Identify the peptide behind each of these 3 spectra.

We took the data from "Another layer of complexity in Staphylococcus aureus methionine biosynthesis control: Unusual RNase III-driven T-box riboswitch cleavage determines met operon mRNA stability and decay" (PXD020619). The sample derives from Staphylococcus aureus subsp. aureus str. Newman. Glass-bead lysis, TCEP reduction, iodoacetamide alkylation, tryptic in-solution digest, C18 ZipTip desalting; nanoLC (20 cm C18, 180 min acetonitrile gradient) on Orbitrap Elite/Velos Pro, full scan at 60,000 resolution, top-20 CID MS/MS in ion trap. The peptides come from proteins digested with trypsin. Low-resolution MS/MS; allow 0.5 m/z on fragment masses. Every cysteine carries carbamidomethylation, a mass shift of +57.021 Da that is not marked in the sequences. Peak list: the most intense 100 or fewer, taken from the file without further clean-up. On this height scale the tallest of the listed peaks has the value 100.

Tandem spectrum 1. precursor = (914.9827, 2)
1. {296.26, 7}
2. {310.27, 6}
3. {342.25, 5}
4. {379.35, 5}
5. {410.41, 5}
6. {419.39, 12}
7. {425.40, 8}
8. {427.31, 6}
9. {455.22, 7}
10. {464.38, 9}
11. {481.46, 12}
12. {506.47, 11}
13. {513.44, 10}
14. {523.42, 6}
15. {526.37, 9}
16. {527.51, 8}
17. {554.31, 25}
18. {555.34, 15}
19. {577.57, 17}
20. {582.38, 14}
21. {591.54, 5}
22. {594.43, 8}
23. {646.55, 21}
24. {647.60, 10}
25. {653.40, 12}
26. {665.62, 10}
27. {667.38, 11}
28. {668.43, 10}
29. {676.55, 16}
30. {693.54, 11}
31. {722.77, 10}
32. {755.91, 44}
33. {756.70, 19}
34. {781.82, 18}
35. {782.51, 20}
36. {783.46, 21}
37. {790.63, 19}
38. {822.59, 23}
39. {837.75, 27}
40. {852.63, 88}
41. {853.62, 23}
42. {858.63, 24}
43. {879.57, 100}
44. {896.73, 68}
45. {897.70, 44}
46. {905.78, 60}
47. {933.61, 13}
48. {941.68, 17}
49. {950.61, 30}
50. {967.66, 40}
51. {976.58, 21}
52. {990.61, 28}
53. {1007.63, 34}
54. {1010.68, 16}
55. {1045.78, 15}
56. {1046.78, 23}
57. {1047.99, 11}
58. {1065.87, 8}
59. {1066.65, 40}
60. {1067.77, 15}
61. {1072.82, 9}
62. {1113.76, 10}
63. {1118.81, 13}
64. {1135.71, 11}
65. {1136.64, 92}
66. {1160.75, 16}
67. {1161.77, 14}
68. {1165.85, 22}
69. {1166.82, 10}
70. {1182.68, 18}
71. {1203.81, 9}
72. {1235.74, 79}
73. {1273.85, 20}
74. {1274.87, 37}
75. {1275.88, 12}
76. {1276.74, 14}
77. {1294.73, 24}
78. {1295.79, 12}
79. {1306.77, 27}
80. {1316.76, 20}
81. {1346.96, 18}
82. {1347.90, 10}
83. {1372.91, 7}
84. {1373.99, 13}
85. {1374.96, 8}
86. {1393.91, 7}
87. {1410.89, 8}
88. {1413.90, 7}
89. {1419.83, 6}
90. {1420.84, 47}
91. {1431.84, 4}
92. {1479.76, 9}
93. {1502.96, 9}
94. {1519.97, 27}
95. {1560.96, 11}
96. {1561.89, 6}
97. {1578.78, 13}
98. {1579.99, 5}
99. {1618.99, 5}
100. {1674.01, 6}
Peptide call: LPVVNAVEQPEAYYTK(+8)
How sure: high, 99%
Modifications: a heavy SILAC label on K16
Theoretical neutral mass: 1827.9498 Da
Source protein: Phosphopentomutase (deoB, A6QDC3)
Peak identities:
ion	m/z
b3	310.27
y3	419.39
b5-NH3	506.47
b5	523.42
y4	582.38
b6	594.43
y5	653.40
a7	665.62
b7-NH3	676.55
b7	693.54
y6	782.51
b8	822.59
y15^2	858.63
y7	879.57
prec-H2O^2	905.78
b9-NH3	933.61
b9	950.61
y8-NH3	990.61
y8	1007.63
y9	1136.64
y10	1235.74
y11	1306.77
b13-NH3	1393.91
b13	1410.89
y12	1420.84
y13	1519.97
y14	1618.99

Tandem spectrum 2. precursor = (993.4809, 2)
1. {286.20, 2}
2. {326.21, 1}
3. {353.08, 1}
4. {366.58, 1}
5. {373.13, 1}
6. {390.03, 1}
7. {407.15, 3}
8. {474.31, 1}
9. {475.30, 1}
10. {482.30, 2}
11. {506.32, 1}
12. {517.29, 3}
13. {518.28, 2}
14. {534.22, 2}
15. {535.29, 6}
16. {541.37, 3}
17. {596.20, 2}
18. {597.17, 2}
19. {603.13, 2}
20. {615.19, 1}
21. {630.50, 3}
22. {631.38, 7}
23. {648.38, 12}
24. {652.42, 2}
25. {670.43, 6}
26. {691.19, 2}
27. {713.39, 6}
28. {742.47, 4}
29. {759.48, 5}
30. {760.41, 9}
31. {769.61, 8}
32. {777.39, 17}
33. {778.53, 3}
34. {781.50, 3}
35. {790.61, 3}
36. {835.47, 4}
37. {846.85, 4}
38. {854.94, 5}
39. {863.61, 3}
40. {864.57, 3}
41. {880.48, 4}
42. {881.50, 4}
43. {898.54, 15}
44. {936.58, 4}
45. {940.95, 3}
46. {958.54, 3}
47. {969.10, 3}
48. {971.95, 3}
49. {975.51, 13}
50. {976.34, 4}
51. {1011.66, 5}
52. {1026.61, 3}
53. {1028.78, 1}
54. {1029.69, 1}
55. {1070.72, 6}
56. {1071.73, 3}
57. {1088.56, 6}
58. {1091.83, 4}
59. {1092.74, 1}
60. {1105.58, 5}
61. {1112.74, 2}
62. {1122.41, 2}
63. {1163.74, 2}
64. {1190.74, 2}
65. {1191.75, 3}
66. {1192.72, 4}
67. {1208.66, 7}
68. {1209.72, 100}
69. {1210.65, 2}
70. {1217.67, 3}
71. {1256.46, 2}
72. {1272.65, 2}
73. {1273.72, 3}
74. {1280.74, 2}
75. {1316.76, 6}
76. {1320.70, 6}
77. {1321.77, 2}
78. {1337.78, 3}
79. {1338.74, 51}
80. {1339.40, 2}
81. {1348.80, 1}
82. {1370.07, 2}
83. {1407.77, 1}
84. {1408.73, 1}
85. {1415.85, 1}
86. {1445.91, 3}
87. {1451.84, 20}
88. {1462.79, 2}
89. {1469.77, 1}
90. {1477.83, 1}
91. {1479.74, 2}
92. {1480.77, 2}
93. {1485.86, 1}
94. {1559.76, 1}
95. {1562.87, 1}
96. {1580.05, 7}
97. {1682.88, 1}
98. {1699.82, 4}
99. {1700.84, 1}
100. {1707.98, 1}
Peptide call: NYEQIEPTIEVENGNTK(+8)
How sure: high, 99%
Modifications: a heavy SILAC label on K17
Theoretical neutral mass: 1984.9469 Da
Source protein: Uncharacterized protein (NWMN_0905, A0A0H3KC02)
Peak identities:
ion	m/z
b3	407.15
b4-H2O	517.29
b4	535.29
y5	541.37
b5-H2O	630.50
b5-NH3	631.38
b5	648.38
y6-H2O	652.42
y6	670.43
b6-H2O	759.48
b6-NH3	760.41
y7	769.61
b6	777.39
b6 iso1	778.53
y14^2	790.61
y8-H2O	880.48
y8	898.54
y16^2	936.58
b8-NH3	958.54
b8	975.51
b8 iso1	976.34
y9	1011.66
b9-H2O	1070.72
b9	1088.56
y11-H2O	1191.75
y11-NH3	1192.72
y11	1209.72
y11 iso1	1210.65
b10	1217.67
b11	1316.76
y12-H2O	1320.70
y12	1338.74
b12	1445.91
y13	1451.84
b13	1559.76

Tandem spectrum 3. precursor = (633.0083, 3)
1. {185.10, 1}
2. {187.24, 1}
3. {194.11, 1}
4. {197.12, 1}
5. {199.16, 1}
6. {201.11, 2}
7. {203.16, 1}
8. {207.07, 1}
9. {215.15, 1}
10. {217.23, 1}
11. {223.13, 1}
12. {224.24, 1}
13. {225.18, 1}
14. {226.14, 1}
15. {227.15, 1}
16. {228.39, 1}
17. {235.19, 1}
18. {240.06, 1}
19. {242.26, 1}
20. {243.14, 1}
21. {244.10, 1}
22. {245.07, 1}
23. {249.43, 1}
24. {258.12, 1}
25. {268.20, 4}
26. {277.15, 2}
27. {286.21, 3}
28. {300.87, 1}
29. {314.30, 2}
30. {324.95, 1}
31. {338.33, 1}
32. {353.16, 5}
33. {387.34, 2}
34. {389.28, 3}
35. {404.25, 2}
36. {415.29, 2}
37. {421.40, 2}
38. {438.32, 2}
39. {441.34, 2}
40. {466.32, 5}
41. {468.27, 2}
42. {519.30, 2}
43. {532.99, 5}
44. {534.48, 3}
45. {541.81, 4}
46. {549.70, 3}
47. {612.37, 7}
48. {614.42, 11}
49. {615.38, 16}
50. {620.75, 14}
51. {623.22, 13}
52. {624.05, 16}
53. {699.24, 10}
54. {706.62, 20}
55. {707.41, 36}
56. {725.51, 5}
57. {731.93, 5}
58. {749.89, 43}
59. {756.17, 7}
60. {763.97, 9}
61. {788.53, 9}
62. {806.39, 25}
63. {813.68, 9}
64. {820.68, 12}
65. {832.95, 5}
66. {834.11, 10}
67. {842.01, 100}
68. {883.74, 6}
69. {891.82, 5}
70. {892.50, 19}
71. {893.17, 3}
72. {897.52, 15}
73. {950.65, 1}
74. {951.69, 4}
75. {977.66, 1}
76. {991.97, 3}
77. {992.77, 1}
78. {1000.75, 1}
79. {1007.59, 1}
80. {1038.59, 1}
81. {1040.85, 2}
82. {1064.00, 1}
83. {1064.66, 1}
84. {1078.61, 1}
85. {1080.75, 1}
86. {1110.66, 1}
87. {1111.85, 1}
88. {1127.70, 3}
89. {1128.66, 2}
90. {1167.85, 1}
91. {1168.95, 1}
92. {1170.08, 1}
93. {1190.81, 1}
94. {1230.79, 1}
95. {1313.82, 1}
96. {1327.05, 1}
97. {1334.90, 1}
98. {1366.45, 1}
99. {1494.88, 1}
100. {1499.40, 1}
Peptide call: ITALSTSESQIISHMLR(+10)
How sure: fairly high, 90%
Modifications: a heavy SILAC label on R17
Theoretical neutral mass: 1896.0014 Da
Source protein: Glycine betaine/carnitine/choline ABC transporter (opuCC, A0A0H3KAC9)
Peak identities:
ion	m/z
b3-H2O	268.20
b3	286.21
b5-H2O	468.27
y10^2	612.37
b12^2	623.22
y12^2	706.62
y13^2	749.89
y14^2	806.39
y15-H2O^2	832.95
y15^2	842.01
y16^2	892.50